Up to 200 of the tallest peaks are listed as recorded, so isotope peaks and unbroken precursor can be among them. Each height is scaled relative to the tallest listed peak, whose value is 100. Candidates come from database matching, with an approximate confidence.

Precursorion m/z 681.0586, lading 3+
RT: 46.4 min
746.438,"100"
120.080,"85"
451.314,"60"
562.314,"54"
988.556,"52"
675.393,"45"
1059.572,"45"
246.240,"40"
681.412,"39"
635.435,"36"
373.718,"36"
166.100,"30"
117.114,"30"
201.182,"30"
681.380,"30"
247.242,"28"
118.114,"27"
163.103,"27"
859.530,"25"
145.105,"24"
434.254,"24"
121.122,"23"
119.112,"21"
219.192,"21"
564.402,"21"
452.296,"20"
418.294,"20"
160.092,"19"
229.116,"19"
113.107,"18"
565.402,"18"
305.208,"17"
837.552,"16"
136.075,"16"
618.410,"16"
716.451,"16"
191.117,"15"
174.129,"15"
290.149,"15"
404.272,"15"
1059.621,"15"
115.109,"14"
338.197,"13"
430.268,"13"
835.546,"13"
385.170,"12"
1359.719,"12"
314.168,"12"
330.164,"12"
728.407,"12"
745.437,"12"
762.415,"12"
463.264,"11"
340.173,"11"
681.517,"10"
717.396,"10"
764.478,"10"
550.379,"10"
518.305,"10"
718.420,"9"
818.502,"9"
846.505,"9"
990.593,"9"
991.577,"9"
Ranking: {"(itraq8)-EQLAIEAFAEALK(itraq8)": 0.99}
PTMs: an iTRAQ 8-plex tag on the N-terminus and an iTRAQ 8-plex tag on K13
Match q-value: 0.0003
Source protein: Thermosome subunit (TEU_00840, A0A097QRA9)
Organism: Thermococcus eurythermalis
Order not shown by the fragments: A7-A9
Peak labels: reporter 113.107, reporter 115.109, reporter 117.114, reporter 118.114, reporter 119.112, reporter 121.122, int. AFA 290.149, int. AIE 314.168, b1 434.254, y1 451.314, y7-H2O 2+ 518.305, b2 562.314, y2 564.402, y3-NH3 618.410, y3 635.435, b3 675.393, b4-H2O 728.407, b4 746.438, y4 764.478, y5-NH3 818.502, b5 859.530, b6 988.556

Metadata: Sample organism: Thermococcus eurythermalis. Sample conditions: strain: A501; material: cells; medium: Thermococcales rich medium; genome: CP008887-CP008888. The peptides come from proteins digested with trypsin. The instrument used was TripleTOF 5600.